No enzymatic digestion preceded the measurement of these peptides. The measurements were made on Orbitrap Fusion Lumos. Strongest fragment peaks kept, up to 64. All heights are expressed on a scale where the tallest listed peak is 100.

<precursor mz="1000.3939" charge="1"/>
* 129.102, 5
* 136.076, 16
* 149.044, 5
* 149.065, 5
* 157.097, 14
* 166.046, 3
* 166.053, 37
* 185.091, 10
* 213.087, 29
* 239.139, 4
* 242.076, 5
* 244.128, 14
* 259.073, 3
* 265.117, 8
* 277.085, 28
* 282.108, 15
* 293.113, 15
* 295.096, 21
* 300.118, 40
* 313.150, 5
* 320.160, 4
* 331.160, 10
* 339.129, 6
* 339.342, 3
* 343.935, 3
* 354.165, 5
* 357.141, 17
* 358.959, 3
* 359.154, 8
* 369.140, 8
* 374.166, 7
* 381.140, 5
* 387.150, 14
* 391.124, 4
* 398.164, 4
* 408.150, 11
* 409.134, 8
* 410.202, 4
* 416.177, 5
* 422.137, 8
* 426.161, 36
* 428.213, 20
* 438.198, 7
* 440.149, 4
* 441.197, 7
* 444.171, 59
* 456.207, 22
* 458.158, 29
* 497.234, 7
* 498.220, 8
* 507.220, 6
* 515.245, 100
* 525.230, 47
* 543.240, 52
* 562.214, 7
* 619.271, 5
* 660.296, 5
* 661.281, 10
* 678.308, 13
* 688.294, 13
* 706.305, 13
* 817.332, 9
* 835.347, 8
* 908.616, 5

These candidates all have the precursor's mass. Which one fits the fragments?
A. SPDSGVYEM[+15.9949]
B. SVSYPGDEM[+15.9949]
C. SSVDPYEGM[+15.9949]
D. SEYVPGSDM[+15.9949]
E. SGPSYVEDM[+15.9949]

SPDSGVYEM[+15.9949], option A.

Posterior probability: 0.99
Peak labels: {"y1": 166.053, "y2": 295.096, "y3": 458.158, "b2": 185.091, "b3": 300.118, "b4": 387.150, "b5": 444.171, "b6": 543.240, "b7": 706.305, "b8": 835.347, "y2-18": 277.085, "y3-18": 440.149, "b4-18": 369.140, "b5-18": 426.161, "b6-18": 525.230, "b7-18": 688.294, "b8-18": 817.332, "a2": 157.097, "a4": 359.154, "a5": 416.177, "a6": 515.245, "a7": 678.308, "int(PD)": 213.087, "int(SGV)": 244.128, "int(YE-28)": 265.117, "int(YE)": 293.113, "int(GVY)": 320.160, "int(PDSG)": 357.141, "int(PDSGV)": 456.207, "int(PDSGVY)": 619.271, "Imm-Y": 136.076}